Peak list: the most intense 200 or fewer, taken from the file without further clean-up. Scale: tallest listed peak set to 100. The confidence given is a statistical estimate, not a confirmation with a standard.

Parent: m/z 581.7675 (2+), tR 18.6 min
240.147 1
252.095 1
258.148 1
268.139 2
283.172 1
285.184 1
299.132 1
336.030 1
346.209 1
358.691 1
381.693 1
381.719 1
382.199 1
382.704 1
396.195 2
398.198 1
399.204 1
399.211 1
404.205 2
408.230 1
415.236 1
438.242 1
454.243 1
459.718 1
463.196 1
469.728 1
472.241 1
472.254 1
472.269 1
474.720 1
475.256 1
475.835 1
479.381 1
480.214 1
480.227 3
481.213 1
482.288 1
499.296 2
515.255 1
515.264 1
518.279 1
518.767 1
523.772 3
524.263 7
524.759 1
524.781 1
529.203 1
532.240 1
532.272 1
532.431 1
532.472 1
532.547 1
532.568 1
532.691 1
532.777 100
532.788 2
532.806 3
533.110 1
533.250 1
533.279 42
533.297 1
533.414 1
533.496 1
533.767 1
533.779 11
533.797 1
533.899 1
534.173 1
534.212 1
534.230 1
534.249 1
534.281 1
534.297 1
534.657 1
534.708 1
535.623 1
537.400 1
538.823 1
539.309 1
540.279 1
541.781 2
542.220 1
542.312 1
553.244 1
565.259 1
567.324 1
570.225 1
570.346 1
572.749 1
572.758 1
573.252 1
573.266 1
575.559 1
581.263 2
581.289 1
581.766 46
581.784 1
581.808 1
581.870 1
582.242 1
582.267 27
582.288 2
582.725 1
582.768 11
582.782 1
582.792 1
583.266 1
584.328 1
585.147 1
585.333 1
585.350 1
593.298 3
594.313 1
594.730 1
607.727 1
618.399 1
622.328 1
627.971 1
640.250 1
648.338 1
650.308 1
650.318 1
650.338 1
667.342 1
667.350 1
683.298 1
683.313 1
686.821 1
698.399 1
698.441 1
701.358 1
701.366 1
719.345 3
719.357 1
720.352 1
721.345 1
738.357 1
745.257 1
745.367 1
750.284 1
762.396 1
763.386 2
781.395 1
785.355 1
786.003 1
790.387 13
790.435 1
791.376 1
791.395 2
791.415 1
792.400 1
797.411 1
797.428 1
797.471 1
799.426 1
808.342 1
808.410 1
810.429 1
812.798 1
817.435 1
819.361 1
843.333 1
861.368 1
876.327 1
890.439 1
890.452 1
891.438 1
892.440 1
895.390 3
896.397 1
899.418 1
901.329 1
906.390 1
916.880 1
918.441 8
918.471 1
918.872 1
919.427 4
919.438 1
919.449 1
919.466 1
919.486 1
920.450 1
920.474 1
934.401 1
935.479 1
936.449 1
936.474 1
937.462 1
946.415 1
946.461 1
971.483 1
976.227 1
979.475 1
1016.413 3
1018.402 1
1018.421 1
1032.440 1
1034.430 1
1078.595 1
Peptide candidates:
- [-17.0265]-QRPDLGS[+79.9663]AQK: secure
Modified residues: cyclisation to pyroglutamate on the N-terminus and phosphorylation on S7
Error: +2.1 ppm
Bond coverage: 6 of 9
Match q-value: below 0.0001
Species: Homo sapiens
Neutral mass: 1161.520 Da
Marked peaks: 346.209 -> y3, 570.225 -> y5, 683.313 -> y6, 895.390 -> y8, 268.139 -> b2, 480.214 -> b4, 593.298 -> b5, 650.318 -> b6, 1016.413 -> b9, 258.148 -> y2-NH3, 415.236 -> y4-H3PO4, 472.254 -> y5-H3PO4, 585.333 -> y6-H3PO4, 797.411 -> y8-H3PO4, 399.211 -> y8-H3PO4^2, 463.196 -> b4-NH3, 719.345 -> b7-H3PO4, 790.387 -> b8-H3PO4, 918.441 -> b9-H3PO4, 459.718 -> b9-H3PO4^2, 240.147 -> a2, 622.328 -> a6, 532.777 -> prec-H3PO4^2, 572.758 -> prec-H2O^2, 573.252 -> prec-NH3^2, 581.766 -> prec^2, 481.213 -> b4 13C, 720.352 -> b7-H3PO4 13C, 791.395 -> b8-H3PO4 13C, 792.400 -> b8-H3PO4 13C2, 896.397 -> y8 13C

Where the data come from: Taxon: Homo sapiens. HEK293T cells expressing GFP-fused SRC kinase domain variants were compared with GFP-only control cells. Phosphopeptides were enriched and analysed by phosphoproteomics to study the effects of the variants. Conditions of this sample: strain: HEK293T; material: cell lysate; extract: TiO2 phosphopeptide enrichment. Digestion: trypsin.